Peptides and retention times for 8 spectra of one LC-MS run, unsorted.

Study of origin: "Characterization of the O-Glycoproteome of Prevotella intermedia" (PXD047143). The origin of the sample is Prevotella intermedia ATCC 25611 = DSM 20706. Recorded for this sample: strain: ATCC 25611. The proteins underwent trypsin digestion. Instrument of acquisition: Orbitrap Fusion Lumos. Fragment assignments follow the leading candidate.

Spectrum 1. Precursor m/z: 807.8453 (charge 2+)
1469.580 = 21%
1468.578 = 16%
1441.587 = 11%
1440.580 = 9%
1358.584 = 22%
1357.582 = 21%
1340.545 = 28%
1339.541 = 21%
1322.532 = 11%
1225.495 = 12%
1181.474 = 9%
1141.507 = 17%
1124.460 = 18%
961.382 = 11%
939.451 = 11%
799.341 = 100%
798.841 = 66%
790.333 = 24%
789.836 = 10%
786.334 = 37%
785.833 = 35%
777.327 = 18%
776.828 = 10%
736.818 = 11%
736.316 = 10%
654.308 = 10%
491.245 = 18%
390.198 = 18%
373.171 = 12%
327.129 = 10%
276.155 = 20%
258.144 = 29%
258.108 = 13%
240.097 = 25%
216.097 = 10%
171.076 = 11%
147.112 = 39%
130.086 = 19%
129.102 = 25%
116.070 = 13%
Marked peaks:
mz,ion
147.112,y1 +K
276.155,y2 +E
390.198,y3 +N
491.245,y4 +T
654.308,y5 +Y
939.451,y7 +RE
1141.507,y9 +SD
1357.582,y11 +SE
736.316,y12^2 +N
258.108,b2 +(+42.01)-TN
961.382,b8
1225.495,b10 +YT
1339.541,b11 +N
1468.578,b12 +E
129.102,y1-H2O
130.086,y1-NH3
258.144,y2-H2O
373.171,y3-NH3
1340.545,y11-NH3
240.097,b2-H2O
327.129,b3-H2O
116.070,a1
1440.580,a12
798.841,precursor-H2O^2
216.097,int. TN
736.818,y12^2 13C
799.341,precursor-H2O^2 13C
1358.584,y11 13C
1441.587,a12 13C
1469.580,b12 13C
Putative peptide: (+42.01)-TNSESDREYTNEK [0.90]
RT (min): 20.0

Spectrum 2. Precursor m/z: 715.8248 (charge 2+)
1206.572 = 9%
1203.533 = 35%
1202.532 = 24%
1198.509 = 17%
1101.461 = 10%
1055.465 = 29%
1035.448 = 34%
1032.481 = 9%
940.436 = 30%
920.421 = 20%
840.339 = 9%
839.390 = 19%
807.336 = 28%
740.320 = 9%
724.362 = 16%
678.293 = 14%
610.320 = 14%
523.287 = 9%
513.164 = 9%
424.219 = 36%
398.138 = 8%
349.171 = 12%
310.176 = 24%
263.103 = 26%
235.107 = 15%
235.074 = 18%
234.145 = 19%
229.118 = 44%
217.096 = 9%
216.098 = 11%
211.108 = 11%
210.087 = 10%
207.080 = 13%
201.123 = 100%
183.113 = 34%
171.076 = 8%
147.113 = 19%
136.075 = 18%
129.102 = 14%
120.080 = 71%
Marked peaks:
mz,ion
147.113,y1 +K
310.176,y2 +Y
424.219,y3 +N
523.287,y4 +V
610.320,y5 +S
724.362,y6 +N
839.390,y7 +N(+0.98)
940.436,y8 +T
1055.465,y9 +D
1202.532,y10 +F
229.118,b2 +EV
129.102,y1-H2O
211.108,b2-H2O
201.123,a2
235.107,int. FD-CO
263.103,int. FD
120.080,immonium F
136.075,immonium Y
1203.533,y10 13C
Putative peptide: EVFDTN(+0.98)NSVNYK [0.95]
RT (min): 32.5

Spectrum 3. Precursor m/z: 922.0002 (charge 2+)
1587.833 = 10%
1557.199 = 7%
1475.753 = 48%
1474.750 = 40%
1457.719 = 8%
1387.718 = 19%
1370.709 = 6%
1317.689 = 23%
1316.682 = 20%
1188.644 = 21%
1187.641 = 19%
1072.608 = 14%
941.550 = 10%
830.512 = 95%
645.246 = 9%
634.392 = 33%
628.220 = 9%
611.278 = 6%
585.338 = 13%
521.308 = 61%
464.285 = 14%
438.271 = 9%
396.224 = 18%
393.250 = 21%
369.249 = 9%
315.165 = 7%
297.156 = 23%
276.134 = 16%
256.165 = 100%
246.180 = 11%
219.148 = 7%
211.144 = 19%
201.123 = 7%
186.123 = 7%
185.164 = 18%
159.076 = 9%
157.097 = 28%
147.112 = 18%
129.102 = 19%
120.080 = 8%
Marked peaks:
mz,ion
147.112,y1 +K
246.180,y2 +V
393.250,y3 +F
464.285,y4 +A
521.308,y5 +G
634.392,y6 +I
830.512,y8 +PV
1072.608,y10 +NQ
1187.641,y11 +D
1316.682,y12 +E
1387.718,y13 +A
1474.750,y14 +S
1587.833,y15 +I
157.097,b2 +GV
256.165,b3 +V
369.249,b4 +I
941.550,y9-NH3
1457.719,y14-NH3
438.271,b5-H2O
129.102,a2
159.076,int. SA
201.123,int. IS
276.134,int. GAF
585.338,int. PVIGAF
120.080,immonium F
1188.644,y11 13C
1317.689,y12 13C
1475.753,y14 13C
Putative peptide: GVVISAEDNQPVIGAFVK [0.99]
RT (min): 46.8

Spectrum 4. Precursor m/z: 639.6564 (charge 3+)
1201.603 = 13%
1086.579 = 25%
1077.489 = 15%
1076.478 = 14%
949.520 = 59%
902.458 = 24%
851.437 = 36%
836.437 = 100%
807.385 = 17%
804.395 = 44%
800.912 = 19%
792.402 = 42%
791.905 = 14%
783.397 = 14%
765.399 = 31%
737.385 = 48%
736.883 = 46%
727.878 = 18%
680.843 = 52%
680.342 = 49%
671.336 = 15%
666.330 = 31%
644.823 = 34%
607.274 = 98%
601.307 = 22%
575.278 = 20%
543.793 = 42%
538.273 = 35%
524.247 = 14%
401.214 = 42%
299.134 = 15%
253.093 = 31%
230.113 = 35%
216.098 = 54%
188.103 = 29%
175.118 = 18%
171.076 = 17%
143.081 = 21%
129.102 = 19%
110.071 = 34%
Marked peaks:
mz,ion
175.118,y1 +R
401.214,y3 +PE
538.273,y4 +H
666.330,y5 +Q
765.399,y6 +V
836.437,y7 +A
949.520,y8 +I
1086.579,y9 +H
543.793,y9^2
1201.603,y10 +N(+0.98)
601.307,y10^2
644.823,y11^2 +S
680.342,y12^2 +A
736.883,y13^2 +L
800.912,y14^2 +Q
851.437,y15^2 +T
216.098,b2 +NT
671.336,y12-H2O^2
727.878,y13-H2O^2
791.905,y14-H2O^2
792.402,y14-NH3^2
299.134,b3-H2O
188.103,a2
230.113,int. TQ
253.093,int. N(+0.98)H
110.071,immonium H
680.843,y12^2 13C
737.385,y13^2 13C
Putative peptide: NTTQLASN(+0.98)HIAVQHPER [0.99]
RT (min): 24.7

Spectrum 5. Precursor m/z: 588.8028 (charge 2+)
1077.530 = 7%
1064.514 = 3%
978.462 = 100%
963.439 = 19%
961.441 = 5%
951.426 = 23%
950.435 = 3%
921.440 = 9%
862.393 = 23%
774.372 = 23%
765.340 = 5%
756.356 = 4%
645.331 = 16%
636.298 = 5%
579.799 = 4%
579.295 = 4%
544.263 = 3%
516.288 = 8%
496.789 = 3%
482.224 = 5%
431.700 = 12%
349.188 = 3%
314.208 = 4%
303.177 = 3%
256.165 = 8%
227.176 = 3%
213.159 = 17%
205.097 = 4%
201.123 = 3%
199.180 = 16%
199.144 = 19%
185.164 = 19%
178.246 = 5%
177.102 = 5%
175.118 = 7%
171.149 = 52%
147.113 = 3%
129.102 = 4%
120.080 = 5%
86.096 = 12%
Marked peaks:
mz,ion
175.118,y1 +R
303.177,y2 +Q
516.288,y4 +NV
645.331,y5 +E
774.372,y6 +E
921.440,y7 +F
978.462,y8 +G
1077.530,y9 +V
199.144,b2 +VV
256.165,b3 +G
756.356,y6-H2O
961.441,y8-NH3
171.149,a2
579.799,precursor-H2O^2
177.102,int. GF-CO
205.097,int. GF
120.080,immonium F
Putative peptide: VVGFEENVQR [0.99]
RT (min): 30.0

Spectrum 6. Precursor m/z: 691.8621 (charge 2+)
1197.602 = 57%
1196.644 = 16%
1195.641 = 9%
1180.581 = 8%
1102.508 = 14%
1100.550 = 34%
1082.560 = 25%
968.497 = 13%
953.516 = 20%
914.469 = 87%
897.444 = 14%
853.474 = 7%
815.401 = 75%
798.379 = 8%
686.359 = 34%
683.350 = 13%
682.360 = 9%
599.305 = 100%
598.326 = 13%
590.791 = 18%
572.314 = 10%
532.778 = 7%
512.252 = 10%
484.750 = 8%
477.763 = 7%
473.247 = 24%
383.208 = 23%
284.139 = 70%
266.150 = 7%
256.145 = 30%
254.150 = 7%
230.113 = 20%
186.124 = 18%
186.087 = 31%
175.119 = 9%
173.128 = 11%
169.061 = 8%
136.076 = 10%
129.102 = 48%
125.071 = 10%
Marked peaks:
mz,ion
230.113,y2 +PN
473.247,y4 +SR
572.314,y5 +V
686.359,y6 +N
815.401,y7 +E
914.469,y8 +V
1100.550,y9 +W
1197.602,y10 +P
599.305,y10^2
186.124,b2 +GK
798.379,y7-NH3
897.444,y8-NH3
1180.581,y10-NH3
590.791,y10-NH3^2
266.150,b3-NH3
683.350,precursor-NH3^2
256.145,int. PW-CO
284.139,int. PW
383.208,int. PWV
512.252,int. PWVE
Putative peptide: GKPWVENVSRPN [0.99]
RT (min): 26.4

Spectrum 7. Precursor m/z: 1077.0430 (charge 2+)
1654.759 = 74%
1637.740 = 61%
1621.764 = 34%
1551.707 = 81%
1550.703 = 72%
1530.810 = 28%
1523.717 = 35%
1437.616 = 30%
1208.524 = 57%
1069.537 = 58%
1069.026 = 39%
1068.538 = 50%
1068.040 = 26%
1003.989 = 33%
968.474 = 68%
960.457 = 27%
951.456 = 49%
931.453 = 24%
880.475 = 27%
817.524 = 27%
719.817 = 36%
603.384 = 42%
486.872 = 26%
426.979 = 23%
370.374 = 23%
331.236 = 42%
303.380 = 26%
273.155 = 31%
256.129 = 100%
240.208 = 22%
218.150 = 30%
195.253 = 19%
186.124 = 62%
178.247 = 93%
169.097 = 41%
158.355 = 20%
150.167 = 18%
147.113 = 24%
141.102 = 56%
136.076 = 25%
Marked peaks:
mz,ion
147.113,y1 +K
218.150,y2 +A
331.236,y3 +I
603.384,y5 +SK(+57.02)
817.524,y7 +TL
1530.810,y13
1208.524,b11
1437.616,b13 +QT
1550.703,b14 +L
1637.740,b15 +S
968.474,b17^2 +K(+57.02)I
1003.989,b18^2 +A
1068.040,precursor-H2O^2
1068.538,precursor-NH3^2
136.076,immonium Y
1551.707,b14 13C
Putative peptide: SGSYEVNDRAEQTLSK(+57.02)IAK [0.90]
RT (min): 31.3

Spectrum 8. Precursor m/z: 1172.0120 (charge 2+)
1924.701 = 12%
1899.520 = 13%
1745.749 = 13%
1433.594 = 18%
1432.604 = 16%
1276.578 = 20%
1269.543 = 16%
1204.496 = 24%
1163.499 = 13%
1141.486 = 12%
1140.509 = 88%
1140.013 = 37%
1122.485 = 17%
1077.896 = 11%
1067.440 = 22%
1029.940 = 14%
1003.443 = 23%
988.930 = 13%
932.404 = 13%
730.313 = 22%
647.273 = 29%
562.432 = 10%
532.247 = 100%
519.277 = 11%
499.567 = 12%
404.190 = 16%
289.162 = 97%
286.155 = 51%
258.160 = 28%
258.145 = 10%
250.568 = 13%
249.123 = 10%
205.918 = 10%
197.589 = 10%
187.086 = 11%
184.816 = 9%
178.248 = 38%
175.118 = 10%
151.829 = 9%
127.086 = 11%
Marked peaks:
mz,ion
175.118,y1 +R
289.162,y2 +N
404.190,y3 +D
532.247,y4 +Q
647.273,y5 +N(+0.98)
1067.440,y9
1204.496,y10 +H
1122.485,y18^2
286.155,b2 +VW
1276.578,b10
730.313,y6-CH4SO
932.404,y8-CH4SO
1003.443,y9-CH4SO
1140.509,y10-CH4SO
1269.543,y11-CH4SO
1432.604,y12-CH4SO
1745.749,y15-CH4SO
258.160,a2
1140.013,precursor-CH4SO^2
1163.499,precursor-NH3^2
249.123,int. FT
Putative peptide: VWFTGQQYEHATTM(+15.99)N(+0.98)QDNR [0.95]
RT (min): 33.6